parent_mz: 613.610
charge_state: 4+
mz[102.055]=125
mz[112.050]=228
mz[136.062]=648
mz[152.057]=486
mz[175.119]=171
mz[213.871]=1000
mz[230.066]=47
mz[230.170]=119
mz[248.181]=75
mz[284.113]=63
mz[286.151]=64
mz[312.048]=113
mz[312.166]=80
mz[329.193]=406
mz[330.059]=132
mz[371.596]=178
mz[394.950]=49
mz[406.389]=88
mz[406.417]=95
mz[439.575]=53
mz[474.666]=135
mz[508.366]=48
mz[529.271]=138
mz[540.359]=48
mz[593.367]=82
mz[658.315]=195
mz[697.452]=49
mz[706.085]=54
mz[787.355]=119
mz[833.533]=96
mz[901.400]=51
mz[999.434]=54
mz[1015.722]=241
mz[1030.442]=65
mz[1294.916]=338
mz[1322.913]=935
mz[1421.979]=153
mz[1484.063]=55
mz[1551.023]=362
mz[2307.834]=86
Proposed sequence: [+229.1629]-K[+229.1629]K[+229.1629]APPLVENEEAEPGR
Estimated probability: 99%
PTMs: a TMT 6/10/11-plex tag on the N-terminus, a TMT 6/10/11-plex tag on K1 and a TMT 6/10/11-plex tag on K2
Elemental formula: C100[13C]12H186N25[15N]3O32
Monoisotopic mass: 2450.4102 Da
Matched intensity: 51%
Cleavages seen: 10 of 15
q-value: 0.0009
Protein: PDZ domain-containing protein GIPC1 (GIPC1, O14908)
Species: Homo sapiens
Measured neutral mass: 2450.411 Da
Matched peaks: 102.055 is imm(E); 175.119 is y1+; 230.170 is tag ion; 312.166 is y3-NH3+; 329.193 is y3+; 371.596 is b4+++; 474.666 is b7+++; 508.366 is b3++; 529.271 is y5+; 658.315 is y6+; 787.355 is y7+; 901.400 is y8+; 1015.722 is b3+; 1030.442 is y9+; 1294.916 is a6+; 1322.913 is b6+; 1421.979 is b7+; 1551.023 is b8+

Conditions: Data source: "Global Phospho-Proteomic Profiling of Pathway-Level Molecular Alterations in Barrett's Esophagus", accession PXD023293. Species sampled: Homo sapiens. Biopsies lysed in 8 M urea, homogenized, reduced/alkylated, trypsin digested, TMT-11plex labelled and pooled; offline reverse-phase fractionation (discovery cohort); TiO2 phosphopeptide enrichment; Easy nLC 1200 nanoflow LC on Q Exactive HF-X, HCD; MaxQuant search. Conditions of this sample: material: esophageal biopsy; multiplexed: Barrett's esophagus, paired adjacent normal and non-Barrett's control biopsies. Proteolysis was carried out with trypsin. Instrument: Q Exactive HF-X. The peak lists were processed by MaxQuant, which moves fragments of known charge to their 1+ m/z.